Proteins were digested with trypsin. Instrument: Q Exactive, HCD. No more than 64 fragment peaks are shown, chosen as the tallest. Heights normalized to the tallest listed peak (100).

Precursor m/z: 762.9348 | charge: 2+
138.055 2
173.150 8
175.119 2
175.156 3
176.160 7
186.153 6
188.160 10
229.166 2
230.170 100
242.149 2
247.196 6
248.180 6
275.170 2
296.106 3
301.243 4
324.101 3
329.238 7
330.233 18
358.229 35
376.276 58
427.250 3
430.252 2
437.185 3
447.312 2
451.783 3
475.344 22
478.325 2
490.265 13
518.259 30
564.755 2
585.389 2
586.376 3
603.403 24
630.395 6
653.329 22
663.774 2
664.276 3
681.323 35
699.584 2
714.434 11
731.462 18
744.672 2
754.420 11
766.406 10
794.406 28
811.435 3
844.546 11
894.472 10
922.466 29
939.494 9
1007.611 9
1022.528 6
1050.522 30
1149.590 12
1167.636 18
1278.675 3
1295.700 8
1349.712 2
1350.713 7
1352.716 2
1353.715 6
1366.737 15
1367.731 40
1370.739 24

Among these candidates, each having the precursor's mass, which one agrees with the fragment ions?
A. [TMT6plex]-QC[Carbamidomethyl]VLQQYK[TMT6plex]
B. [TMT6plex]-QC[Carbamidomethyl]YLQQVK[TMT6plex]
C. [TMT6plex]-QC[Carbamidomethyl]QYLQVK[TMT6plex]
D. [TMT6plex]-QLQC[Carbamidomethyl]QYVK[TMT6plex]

Select B ([TMT6plex]-QC[Carbamidomethyl]YLQQVK[TMT6plex]). The number of matched b and y ions is 6 for A, 14 for B, 10 for C and 6 for D.

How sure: confident, 99%
Ion assignments: cleaved tag 230.170 | internal LQ 242.149 | internal C[Carbamidomethyl]Y-28 296.106 | internal C[Carbamidomethyl]Y 324.101 | a1 330.233 | b1 358.229 | y1 376.276 | internal C[Carbamidomethyl]YL 437.185 | y2 475.344 | a2 490.265 | b2 518.259 | y3-18 585.389 | y3-17 586.376 | y3 603.403 | a3 653.329 | b3 681.323 | y4-17 714.434 | y4 731.462 | precursor-17(2+) 754.420 | b4 794.406 | y5 844.546 | a5 894.472 | b5 922.466 | y6 1007.611 | a6 1022.528 | b6 1050.522 | b7 1149.590 | y7 1167.636